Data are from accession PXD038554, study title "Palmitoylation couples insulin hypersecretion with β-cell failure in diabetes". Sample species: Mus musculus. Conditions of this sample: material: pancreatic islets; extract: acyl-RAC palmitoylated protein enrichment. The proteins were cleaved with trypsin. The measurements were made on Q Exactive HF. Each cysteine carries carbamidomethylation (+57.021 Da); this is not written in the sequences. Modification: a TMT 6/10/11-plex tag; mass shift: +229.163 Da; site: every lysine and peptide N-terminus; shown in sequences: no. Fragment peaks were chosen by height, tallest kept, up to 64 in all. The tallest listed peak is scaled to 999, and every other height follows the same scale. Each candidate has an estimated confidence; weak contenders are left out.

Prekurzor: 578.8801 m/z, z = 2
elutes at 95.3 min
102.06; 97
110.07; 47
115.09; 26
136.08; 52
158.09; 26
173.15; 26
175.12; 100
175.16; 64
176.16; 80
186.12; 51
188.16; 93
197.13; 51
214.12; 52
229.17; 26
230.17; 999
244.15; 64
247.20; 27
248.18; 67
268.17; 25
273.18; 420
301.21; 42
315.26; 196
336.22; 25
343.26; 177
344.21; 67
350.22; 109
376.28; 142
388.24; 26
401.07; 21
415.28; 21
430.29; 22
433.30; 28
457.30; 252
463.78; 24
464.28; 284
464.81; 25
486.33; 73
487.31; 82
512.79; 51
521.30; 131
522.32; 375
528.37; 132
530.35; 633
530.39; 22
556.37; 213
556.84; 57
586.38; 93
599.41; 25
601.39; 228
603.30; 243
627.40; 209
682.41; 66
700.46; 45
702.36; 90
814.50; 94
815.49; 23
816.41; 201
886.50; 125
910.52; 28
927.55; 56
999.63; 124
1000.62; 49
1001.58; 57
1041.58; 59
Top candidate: INVAPGK
P(correct): 99%
Close rivals: none
Modified residues: only the fixed ones
Elemental formula: C47[13C]8H95N11[15N]2O13
Monoisotopic mass: 1155.7381 Da
Intensity explained: 46%
Bond coverage: 6 of 6
Protein match: Keratin, type I cytoskeletal 9 (KRT9, P35527)
Protein's organism: Homo sapiens
Neutral mass: 1155.746 Da
Order not shown by the fragments: none
Labelled peaks: 376.28 = y1; 433.30 = y2; 530.35 = y3; 601.39 = y4; 700.46 = y5; 814.50 = y6; 343.26 = b1; 457.30 = b2; 556.37 = b3; 627.40 = b4; 315.26 = a1; 528.37 = a3; 599.41 = a4; 268.17 = int VAP; 230.17 = tag ion